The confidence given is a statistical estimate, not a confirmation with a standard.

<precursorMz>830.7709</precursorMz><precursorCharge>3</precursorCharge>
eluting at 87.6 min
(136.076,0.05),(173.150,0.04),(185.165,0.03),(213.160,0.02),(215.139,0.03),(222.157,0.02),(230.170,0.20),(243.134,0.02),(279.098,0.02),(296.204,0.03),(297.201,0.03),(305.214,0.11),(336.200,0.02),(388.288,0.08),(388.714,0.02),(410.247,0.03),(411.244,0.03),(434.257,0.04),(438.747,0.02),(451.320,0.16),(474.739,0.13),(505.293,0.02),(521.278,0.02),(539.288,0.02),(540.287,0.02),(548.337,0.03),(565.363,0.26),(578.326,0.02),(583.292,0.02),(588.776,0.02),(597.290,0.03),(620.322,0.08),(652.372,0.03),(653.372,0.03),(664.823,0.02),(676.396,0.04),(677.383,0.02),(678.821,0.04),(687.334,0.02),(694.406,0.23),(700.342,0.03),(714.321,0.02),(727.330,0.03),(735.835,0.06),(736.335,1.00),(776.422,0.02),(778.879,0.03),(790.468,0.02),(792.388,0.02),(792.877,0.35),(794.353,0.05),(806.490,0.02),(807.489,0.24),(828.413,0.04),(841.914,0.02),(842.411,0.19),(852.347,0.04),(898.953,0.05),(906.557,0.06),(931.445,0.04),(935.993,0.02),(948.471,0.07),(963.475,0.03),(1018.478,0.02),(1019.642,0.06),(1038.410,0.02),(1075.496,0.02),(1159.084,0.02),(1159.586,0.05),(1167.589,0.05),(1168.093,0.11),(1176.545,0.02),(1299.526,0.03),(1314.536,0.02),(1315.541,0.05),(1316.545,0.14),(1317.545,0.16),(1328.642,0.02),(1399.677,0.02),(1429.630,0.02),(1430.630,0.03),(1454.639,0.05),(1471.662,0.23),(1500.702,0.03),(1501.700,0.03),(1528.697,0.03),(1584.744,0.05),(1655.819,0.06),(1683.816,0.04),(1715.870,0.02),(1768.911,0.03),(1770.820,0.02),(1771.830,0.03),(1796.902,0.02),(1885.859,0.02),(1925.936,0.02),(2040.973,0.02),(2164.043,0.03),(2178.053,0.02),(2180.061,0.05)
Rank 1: (tmtpro)-EADRGDSGTYDLVLENK(tmtpro)
Confidence: firm, 99%
Lower-ranked matches: none close
Modified residues: a TMTpro tag on the N-terminus and a TMTpro tag on K17 | Molecular formula: C94[13C]14H174N24[15N]4O38 | Mass error: +0.6 ppm | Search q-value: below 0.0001 | Species: Homo sapiens | Measured neutral mass: 2489.291 Da | Residues whose order the peaks leave open: G5-D6, S7-T9
Fragment annotation: 451.32 is y1, 565.36 is y2, 694.41 is y3, 807.49 is y4, 906.56 is y5, 1019.64 is y6, 935.99 is y14²⁺, 434.26 is b1, 505.29 is b2, 620.32 is b3, 776.42 is b4, 388.71 is b4²⁺, 948.47 is b6, 474.74 is b6²⁺, 597.29 is b9²⁺, 678.82 is b10²⁺, 1471.66 is b11, 736.34 is b11²⁺, 1584.74 is b12, 792.88 is b12²⁺, 1683.82 is b13, 842.41 is b13²⁺, 1796.90 is b14, 898.95 is b14²⁺, 1925.94 is b15, 963.48 is b15²⁺, 548.34 is y2-NH3, 676.40 is y3-H2O, 677.38 is y3-NH3, 790.47 is y4-NH3, 931.45 is b6-NH3, 1018.48 is b7-NH3, 1075.50 is b8-NH3, 1176.55 is b9-NH3, 588.78 is b9-NH3²⁺, 1454.64 is b11-NH3, 727.33 is b11-H2O²⁺, 1655.82 is a13, 1768.91 is a14, 185.17 is int(LV-CO), 213.16 is int(LV), 215.14 is int(LE-CO), 243.13 is int(LE), 279.10 is int(YD), 136.08 is imm. Y, 305.21 is whole tag

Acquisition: Species of origin: Homo sapiens. Digestion of the proteins employed trypsin. Instrument and fragmentation method: Orbitrap Exploris 480, HCD.